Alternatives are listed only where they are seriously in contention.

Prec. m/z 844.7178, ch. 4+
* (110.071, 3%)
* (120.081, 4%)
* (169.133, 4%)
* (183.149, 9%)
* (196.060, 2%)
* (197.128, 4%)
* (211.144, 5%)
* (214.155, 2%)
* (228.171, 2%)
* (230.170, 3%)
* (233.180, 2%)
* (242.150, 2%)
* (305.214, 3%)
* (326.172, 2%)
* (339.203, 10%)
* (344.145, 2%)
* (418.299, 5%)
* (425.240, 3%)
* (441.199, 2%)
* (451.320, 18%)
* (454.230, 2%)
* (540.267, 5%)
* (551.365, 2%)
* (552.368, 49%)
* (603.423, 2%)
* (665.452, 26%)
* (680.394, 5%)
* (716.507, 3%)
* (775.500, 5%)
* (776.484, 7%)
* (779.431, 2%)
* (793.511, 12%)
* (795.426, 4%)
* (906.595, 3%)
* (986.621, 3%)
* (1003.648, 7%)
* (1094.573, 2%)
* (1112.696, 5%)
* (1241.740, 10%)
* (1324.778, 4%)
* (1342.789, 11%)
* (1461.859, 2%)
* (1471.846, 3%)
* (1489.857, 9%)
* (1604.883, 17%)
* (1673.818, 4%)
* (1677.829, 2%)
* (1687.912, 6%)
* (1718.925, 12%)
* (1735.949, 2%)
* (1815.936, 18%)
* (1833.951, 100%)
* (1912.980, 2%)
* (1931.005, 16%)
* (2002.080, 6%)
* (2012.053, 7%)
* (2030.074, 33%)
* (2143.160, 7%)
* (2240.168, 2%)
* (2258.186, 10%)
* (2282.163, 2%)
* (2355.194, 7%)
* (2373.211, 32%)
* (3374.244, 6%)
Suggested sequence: (tmtpro)-LFDK(tmtpro)ETFDNDPVLDDPLQITK(tmtpro) (0.99)
Mods: a TMTpro tag on the N-terminus, a TMTpro tag on K4 and a TMTpro tag on K21; Chemical formula: C135[13C]21H246N28[15N]6O47; Cleavages seen: 19 of 20; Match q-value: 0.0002; Protein match: TBC1 domain family member 8B (Tbc1d8b, A0A0G2K9M5); Protein's organism: Rattus norvegicus; Residues whose order the peaks leave open: F2-D3
Peaks accounted for: y(1) (451.320) | y(2) (552.368) | y(3) (665.452) | y(4) (793.511) | y(5) (906.595) | y(6) (1003.648) | b(1) (418.299) | b(3) (680.394) | b(4) (1112.696) | b(5) (1241.740) | b(6) (1342.789) | b(7) (1489.857) | b(8) (1604.883) | b(9) (1718.925) | b(10) (1833.951) | b(11) (1931.005) | b(12) (2030.074) | b(13) (2143.160) | b(14) (2258.186) | b(15) (2373.211) | y(4)-H2O (775.500) | y(4)-NH3 (776.484) | y(6)-NH3 (986.621) | b(6)-H2O (1324.778) | b(7)-H2O (1471.846) | b(10)-H2O (1815.936) | b(11)-H2O (1912.980) | b(12)-H2O (2012.053) | b(14)-H2O (2240.168) | b(15)-H2O (2355.194) | a(7) (1461.859) | a(12) (2002.080) | int(PV-CO) (169.133) | int(PL-CO) (183.149) | int(PV) (197.128) | int(PL) (211.144) | int(LQ-CO) (214.155) | int(LQ) (242.150) | int(DPL) (326.172) | int(PLQ) (339.203) | int(LDD) (344.145) | int(DPVL) (425.240) | int(LDDP) (441.199) | int(DPLQ) (454.230) | int(PVLDD) (540.267) | F immonium (120.081) | tag ion (305.214)

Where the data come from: Sample origin: Rattus norvegicus. Sample details: material: hippocampus; time: aged (70 weeks old at start); tmt mix: ethanol gavage and water gavage rats; fraction: 4. The proteins had been digested by trypsin. MS/MS acquired on Q Exactive HF.